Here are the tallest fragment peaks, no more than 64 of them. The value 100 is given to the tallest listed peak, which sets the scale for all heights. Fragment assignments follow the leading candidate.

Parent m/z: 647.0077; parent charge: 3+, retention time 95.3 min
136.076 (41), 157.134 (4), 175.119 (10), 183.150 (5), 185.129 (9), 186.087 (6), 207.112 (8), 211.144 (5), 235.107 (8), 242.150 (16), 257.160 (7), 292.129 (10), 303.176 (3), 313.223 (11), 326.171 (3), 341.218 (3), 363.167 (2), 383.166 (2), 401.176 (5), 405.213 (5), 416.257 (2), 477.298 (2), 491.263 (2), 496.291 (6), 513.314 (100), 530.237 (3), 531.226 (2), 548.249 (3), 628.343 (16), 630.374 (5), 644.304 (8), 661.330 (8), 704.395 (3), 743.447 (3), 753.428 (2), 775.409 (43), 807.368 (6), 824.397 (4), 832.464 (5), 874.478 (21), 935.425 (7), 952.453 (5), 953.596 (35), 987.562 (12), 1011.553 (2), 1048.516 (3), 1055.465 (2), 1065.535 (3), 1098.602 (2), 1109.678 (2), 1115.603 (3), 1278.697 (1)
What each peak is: 136.076 -> Y immonium | 175.119 -> y1 | 183.150 -> internal PI-28 | 186.087 -> b2 | 211.144 -> internal PI | 257.160 -> y4^2 | 292.129 -> internal YQ | 303.176 -> y2 | 326.171 -> internal DPI | 363.167 -> internal NTF | 383.166 -> b4-18 | 401.176 -> b4 | 405.213 -> internal LYQ | 416.257 -> y3 | 496.291 -> y4-17 | 513.314 -> y4 | 530.237 -> b5-18 | 531.226 -> b5-17 | 548.249 -> b5 | 628.343 -> y5 | 644.304 -> b6-17 | 661.330 -> b6 | 775.409 -> y6 | 807.368 -> b7-17 | 824.397 -> b7 | 874.478 -> y7 | 935.425 -> b8-17 | 952.453 -> b8 | 987.562 -> y8 | 1048.516 -> b9-17 | 1065.535 -> b9 | 1098.602 -> y9-17 | 1278.697 -> y10
Top candidate: ANNTFLYQLVFDPIQR (secure, 99%)
Modifications: none | Elemental formula: C90H135N23O25 | Calculated mass: 1937.9999 Da | Backbone bonds with an ion: 13 of 15 | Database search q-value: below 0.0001 | Source protein: Exonuclease 1 (Exo1, Q9QZ11) | Taxon: Mus musculus | Neutral mass: 1938.001 Da
Probably co-isolated: LAGVPLIGWVLR, charge 2, m/z 647.41; its peaks: 185.129 -> b2 | 242.150 -> b3 | 341.218 -> b4 | 630.374 -> y5 | 953.596 -> y8 | 1109.678 -> y10

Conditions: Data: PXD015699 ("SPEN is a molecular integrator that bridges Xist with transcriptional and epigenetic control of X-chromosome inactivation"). Sample organism: Mus musculus. The sample: material: nuclear extract; extract: GFP-trap immunoprecipitate. Digestion protease: trypsin. MS2 spectra: HCD, acquired on Q Exactive HF-X.